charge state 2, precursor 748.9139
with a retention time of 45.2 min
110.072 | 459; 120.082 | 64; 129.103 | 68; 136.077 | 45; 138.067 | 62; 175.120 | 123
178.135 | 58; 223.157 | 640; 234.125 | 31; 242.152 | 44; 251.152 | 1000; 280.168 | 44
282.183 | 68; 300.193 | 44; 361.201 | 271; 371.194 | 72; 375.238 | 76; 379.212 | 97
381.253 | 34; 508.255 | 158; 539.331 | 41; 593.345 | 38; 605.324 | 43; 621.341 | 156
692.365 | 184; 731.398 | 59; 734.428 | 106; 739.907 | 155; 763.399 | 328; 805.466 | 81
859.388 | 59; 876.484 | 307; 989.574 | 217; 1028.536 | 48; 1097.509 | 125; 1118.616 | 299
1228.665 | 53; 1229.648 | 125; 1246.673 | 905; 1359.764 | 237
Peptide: HLQELLASTESIR
Match confidence: 99%
Lower-ranked matches: none
PTMs: none
Monoisotopic mass: 1495.7995 Da
Matched intensity: 88%
Protein match: Interferon-inducible GTPase 5 (IRGC, Q6NXR0)
Residues the ladder does not order: T9-E10, S11-I12
Peak labels:
110.072 | 459 <immonium H>; 120.082 | 64 <none>; 129.103 | 68 <none>; 136.077 | 45 <none>; 138.067 | 62 <none>; 175.120 | 123 <y1>
178.135 | 58 <none>; 223.157 | 640 <a2>; 234.125 | 31 <none>; 242.152 | 44 <int. LQ>; 251.152 | 1000 <b2>; 280.168 | 44 <none>
282.183 | 68 <none>; 300.193 | 44 <none>; 361.201 | 271 <b3-H2O>; 371.194 | 72 <int. LQE>; 375.238 | 76 <y3>; 379.212 | 97 <b3>
381.253 | 34 <none>; 508.255 | 158 <b4>; 539.331 | 41 <none>; 593.345 | 38 <a5>; 605.324 | 43 <y5>; 621.341 | 156 <b5>
692.365 | 184 <y6>; 731.398 | 59 <none>; 734.428 | 106 <b6>; 739.907 | 155 <prec-H2O++>; 763.399 | 328 <y7>; 805.466 | 81 <b7>
859.388 | 59 <none>; 876.484 | 307 <y8>; 989.574 | 217 <y9>; 1028.536 | 48 <none>; 1097.509 | 125 <none>; 1118.616 | 299 <y10>
1228.665 | 53 <y11-H2O>; 1229.648 | 125 <y11-NH3>; 1246.673 | 905 <y11>; 1359.764 | 237 <y12>

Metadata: organism=Homo sapiens. MS/MS fragmentation: HCD.